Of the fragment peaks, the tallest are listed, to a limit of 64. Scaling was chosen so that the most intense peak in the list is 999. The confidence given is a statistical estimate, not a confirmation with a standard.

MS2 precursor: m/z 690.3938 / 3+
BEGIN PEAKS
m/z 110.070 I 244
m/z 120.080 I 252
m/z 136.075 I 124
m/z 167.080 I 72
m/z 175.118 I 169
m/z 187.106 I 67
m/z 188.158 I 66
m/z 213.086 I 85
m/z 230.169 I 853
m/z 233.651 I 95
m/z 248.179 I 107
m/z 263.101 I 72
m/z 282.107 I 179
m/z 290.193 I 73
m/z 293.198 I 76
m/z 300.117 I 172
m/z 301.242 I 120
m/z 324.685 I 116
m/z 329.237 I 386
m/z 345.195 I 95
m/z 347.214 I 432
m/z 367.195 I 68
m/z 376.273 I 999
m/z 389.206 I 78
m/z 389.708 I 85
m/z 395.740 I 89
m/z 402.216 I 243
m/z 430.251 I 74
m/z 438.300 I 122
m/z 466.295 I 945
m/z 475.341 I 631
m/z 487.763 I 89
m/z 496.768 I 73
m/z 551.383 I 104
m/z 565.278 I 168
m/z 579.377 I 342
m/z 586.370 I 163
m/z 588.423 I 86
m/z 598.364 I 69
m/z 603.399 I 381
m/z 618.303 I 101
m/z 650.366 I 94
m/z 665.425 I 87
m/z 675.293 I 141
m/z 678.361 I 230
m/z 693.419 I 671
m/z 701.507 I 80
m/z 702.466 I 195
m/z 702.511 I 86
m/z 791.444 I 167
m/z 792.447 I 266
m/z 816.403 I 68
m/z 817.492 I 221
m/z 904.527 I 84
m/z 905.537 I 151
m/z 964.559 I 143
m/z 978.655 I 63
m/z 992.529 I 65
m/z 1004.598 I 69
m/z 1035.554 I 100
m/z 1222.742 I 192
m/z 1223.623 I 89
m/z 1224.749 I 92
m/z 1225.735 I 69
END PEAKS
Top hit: (+229.16)-VHINPN(+0.98)SLFDVQVK(+229.16) - probable
Chemical formula: C89[13C]8H155N21[15N]2O26; Monoisotopic mass: 2068.1723 Da; Precursor error: -6.1 ppm; Matched intensity: 69%; Cleavages seen: 12 of 13; Precursor neutral mass: 2068.160 Da; Residues whose order the peaks leave open: N6-S7
Fragment assignments:
- y1, 376.273
- y2, 475.341
- y3, 603.399
- y4, 702.466
- y5, 817.492
- y6, 964.559
- b1, 329.237
- b2, 466.295
- b2 2+, 233.651
- b3, 579.377
- b3 2+, 290.193
- b4, 693.419
- b4 2+, 347.214
- b5 2+, 395.740
- b7, 992.529
- b7 2+, 496.768
- y3-NH3, 586.370
- b7-H2O 2+, 487.763
- a1, 301.242
- a2, 438.300
- a3, 551.383
- a4, 665.425
- internal PN(+0.98), 213.086
- internal FD, 263.101
- internal PN(+0.98)S-H2O, 282.107
- internal PN(+0.98)S, 300.117
- internal PN(+0.98)SLFD, 675.293
- immonium H, 110.070
- immonium F, 120.080
- cleaved tag, 230.169

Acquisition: The peptides result from digestion with trypsin. Fragmentation type: HCD.